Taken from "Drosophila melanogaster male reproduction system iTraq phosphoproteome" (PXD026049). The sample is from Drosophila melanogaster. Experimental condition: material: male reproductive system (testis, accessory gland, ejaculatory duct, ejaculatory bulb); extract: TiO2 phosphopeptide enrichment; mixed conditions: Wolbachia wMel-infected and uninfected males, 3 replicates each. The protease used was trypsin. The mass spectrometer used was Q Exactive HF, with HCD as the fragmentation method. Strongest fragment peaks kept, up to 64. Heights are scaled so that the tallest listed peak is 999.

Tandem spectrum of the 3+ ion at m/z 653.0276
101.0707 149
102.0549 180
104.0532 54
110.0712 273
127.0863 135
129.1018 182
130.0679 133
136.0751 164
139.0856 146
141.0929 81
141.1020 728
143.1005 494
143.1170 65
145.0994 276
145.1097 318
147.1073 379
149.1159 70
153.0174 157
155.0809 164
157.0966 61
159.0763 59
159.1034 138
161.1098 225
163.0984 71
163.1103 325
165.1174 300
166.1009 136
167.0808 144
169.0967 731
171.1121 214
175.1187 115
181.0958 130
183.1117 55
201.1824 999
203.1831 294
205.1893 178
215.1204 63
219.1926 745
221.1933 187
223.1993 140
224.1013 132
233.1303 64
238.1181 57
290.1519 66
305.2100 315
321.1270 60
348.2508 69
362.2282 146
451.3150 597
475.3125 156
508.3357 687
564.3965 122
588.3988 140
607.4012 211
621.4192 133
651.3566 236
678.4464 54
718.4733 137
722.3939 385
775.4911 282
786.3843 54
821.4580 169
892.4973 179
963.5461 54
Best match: unknown
Observed mass: 1956.061 Da